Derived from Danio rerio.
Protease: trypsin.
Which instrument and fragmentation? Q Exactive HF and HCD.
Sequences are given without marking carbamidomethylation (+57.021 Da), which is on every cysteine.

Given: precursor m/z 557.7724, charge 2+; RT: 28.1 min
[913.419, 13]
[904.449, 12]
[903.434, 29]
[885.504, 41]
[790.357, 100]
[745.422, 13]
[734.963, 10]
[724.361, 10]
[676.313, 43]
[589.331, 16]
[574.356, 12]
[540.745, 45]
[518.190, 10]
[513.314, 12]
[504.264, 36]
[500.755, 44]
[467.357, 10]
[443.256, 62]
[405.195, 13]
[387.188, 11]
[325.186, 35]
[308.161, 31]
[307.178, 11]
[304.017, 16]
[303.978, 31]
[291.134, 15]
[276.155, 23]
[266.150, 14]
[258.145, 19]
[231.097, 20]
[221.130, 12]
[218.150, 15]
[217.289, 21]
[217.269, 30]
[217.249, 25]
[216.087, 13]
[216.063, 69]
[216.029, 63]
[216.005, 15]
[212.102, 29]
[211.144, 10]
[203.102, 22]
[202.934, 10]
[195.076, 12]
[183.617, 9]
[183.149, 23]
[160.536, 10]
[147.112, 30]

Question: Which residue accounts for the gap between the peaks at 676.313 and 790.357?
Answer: Between the peaks lies a gap of 114.044, matching asparagine (N), for which the residue mass is 114.043.

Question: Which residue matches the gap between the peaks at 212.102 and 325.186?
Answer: The distance between the peaks is 113.084, which fits the residue mass of leucine or isoleucine (L/I), 113.084.

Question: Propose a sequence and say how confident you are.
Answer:
1) NPLNGDVEEK (prob. 99%)

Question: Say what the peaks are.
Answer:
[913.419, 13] n/a
[904.449, 12] n/a
[903.434, 29] y8
[885.504, 41] n/a
[790.357, 100] y7
[745.422, 13] n/a
[734.963, 10] n/a
[724.361, 10] n/a
[676.313, 43] y6
[589.331, 16] n/a
[574.356, 12] n/a
[540.745, 45] n/a
[518.190, 10] n/a
[513.314, 12] n/a
[504.264, 36] y4
[500.755, 44] y9++
[467.357, 10] n/a
[443.256, 62] n/a
[405.195, 13] y3
[387.188, 11] y3-H2O
[325.186, 35] b3
[308.161, 31] b3-NH3
[307.178, 11] b3-H2O
[304.017, 16] n/a
[303.978, 31] n/a
[291.134, 15] n/a
[276.155, 23] y2
[266.150, 14] n/a
[258.145, 19] y2-H2O
[231.097, 20] n/a
[221.130, 12] n/a
[218.150, 15] n/a
[217.289, 21] n/a
[217.269, 30] n/a
[217.249, 25] n/a
[216.087, 13] n/a
[216.063, 69] n/a
[216.029, 63] n/a
[216.005, 15] n/a
[212.102, 29] b2
[211.144, 10] n/a
[203.102, 22] n/a
[202.934, 10] n/a
[195.076, 12] b2-NH3
[183.617, 9] n/a
[183.149, 23] n/a
[160.536, 10] n/a
[147.112, 30] y1

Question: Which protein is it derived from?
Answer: Calmegin (clgn, Q08BY9), residues 209 to 218.

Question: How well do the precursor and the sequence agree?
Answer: Calculated m/z 557.7724 implies an error of 0.0 ppm.

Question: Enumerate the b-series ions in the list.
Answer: b2 and b3.

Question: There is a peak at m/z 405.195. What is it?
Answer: The signal at m/z 405.195 corresponds to y3, namely the last 3 residues (EEK), charge 1+.